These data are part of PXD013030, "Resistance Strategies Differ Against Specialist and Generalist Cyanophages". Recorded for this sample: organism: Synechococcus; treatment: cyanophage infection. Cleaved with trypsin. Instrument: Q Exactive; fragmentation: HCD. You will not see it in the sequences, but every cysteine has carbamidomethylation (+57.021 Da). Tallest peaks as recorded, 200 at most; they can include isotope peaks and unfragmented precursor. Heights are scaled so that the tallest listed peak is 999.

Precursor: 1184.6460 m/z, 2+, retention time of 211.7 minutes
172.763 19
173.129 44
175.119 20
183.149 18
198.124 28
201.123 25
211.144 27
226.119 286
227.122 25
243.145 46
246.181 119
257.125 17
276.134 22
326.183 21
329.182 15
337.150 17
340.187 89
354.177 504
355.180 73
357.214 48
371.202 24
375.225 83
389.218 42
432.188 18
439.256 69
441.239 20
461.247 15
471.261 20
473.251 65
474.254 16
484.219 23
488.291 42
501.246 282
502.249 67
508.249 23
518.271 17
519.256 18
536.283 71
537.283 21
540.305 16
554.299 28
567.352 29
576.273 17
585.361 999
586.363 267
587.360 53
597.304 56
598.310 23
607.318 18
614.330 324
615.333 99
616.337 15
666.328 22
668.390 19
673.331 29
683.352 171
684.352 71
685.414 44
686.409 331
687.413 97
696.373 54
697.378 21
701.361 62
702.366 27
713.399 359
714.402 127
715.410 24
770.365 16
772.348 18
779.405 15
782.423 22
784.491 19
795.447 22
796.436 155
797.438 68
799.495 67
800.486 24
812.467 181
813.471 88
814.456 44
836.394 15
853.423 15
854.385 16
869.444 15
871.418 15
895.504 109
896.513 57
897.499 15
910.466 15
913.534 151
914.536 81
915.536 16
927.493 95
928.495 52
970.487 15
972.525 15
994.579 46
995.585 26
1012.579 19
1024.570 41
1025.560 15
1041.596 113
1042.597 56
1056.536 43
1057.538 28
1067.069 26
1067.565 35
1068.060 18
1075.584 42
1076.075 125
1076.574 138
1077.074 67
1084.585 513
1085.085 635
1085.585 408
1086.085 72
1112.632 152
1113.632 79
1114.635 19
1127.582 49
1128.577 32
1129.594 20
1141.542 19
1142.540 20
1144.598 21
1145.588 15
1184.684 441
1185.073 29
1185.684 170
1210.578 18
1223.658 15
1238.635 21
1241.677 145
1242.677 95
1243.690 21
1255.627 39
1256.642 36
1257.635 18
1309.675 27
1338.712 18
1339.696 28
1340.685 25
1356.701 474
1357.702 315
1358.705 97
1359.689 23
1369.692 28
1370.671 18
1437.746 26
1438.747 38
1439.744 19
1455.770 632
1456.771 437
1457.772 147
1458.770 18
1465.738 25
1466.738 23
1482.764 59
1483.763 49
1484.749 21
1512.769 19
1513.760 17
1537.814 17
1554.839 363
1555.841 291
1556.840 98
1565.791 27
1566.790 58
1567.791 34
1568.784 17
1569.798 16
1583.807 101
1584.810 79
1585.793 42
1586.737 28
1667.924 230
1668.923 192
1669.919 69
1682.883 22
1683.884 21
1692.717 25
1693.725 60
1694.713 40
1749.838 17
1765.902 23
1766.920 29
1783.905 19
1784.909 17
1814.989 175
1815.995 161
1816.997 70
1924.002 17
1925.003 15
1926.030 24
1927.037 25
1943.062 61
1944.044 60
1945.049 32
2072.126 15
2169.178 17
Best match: SIPQQFLVVDEAQNLTPLEVK 0.99
Elemental formula: C107H174N26O34
Calculated monoisotopic mass: 2367.2686 Da
Matched intensity: 70%
Bonds covered: 15 of 20
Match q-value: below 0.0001
Residues whose order the peaks leave open: S1-I2, P3-Q4, P17-L18, V20-K21
Ion assignments:
a2	173.129
internal IP-CO	183.149
internal PQ-CO	198.124
b2	201.123
internal IP	211.144
internal PQ	226.119
internal PQ isotope	227.122
y2	246.181
internal QQ	257.125
internal QF	276.134
internal NLT	329.182
internal PLE	340.187
internal PQQ	354.177
internal PQQ isotope	355.180
y3-H2O	357.214
y3	375.225
internal QFL	389.218
internal PLEV	439.256
internal QFLV	488.291
internal PQQF	501.246
internal PQQF isotope	502.249
b5-H2O	536.283
b5-H2O isotope	537.283
b5	554.299
y5-H2O	567.352
y5	585.361
y5 isotope	586.363
internal PQQFL	614.330
internal PQQFL isotope	615.333
internal PQQFL 2nd isotope	616.337
b6-H2O	683.352
b6-H2O isotope	684.352
y6	686.409
y6 isotope	687.413
b6	701.361
b6 isotope	702.366
internal PQQFLV	713.399
internal PQQFLV isotope	714.402
internal PQQFLV 2nd isotope	715.410
b7-H2O	796.436
b7-H2O isotope	797.438
y7	799.495
b7	814.456
b8-H2O	895.504
b8-H2O isotope	896.513
y8	913.534
y8 isotope	914.536
y8 2nd isotope	915.536
b9-H2O	994.579
b9-H2O isotope	995.585
b9	1012.579
y9-NH3	1024.570
y9	1041.596
y9 isotope	1042.597
y19-H2O++	1075.584
y19-NH3++	1076.075
y19-NH3++ isotope	1076.574
y19-NH3++ 2nd isotope	1077.074
y19++	1084.585
y19++ isotope	1085.085
y19++ 2nd isotope	1085.585
y19++ 3rd isotope	1086.085
y10	1112.632
y10 isotope	1113.632
y10 2nd isotope	1114.635
y11-H2O	1223.658
b11-H2O	1238.635
y11	1241.677
y11 isotope	1242.677
y11 2nd isotope	1243.690
b12-H2O	1309.675
y12	1356.701
y12 isotope	1357.702
y12 2nd isotope	1358.705
b13-H2O	1437.746
b13-H2O isotope	1438.747
b13-H2O 2nd isotope	1439.744
y14-NH3	1537.814
y14	1554.839
y14 isotope	1555.841
y14 2nd isotope	1556.840
y15	1667.924
y15 isotope	1668.923
y15 2nd isotope	1669.919
b15	1682.883
b15 isotope	1683.884
b16-H2O	1765.902
b16-H2O isotope	1766.920
y16	1814.989
y16 isotope	1815.995
y16 2nd isotope	1816.997
y17-NH3	1926.030
y17-NH3 isotope	1927.037
y17	1943.062